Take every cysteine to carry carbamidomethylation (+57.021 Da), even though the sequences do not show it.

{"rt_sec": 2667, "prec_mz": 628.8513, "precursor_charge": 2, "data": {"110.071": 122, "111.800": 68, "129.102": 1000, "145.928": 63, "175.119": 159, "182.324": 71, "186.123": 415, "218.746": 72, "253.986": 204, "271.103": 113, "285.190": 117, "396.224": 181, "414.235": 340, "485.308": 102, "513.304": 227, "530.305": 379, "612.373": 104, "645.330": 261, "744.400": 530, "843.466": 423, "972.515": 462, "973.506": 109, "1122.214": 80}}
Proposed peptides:
1. VGKEVVDGVAQR, probability 99%
Calculated monoisotopic mass: 1255.6884 Da | Precursor mass error: -0.3 ppm | Share of listed intensity explained: 84% | Bonds covered: 6 of 11 | Neutral mass: 1255.688 Da | Order not shown by the fragments: V1-K3, G8-Q11
Peak annotations:
| m/z | ion |
|---|---|
| 129.102 | a2 |
| 175.119 | y1 |
| 186.123 | int. GK |
| 285.190 | b3 |
| 396.224 | b4-H2O |
| 414.235 | b4 |
| 485.308 | a5 |
| 513.304 | b5 |
| 530.305 | y5 |
| 612.373 | b6 |
| 645.330 | y6 |
| 744.400 | y7 |
| 843.466 | y8 |
| 972.515 | y9 |

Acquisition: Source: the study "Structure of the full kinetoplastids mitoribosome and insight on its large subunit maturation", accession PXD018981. The study covers Leishmania tarentolae and Trypanosoma cruzi cruzi. Proteolysis was carried out with trypsin. Instrument | Q Exactive.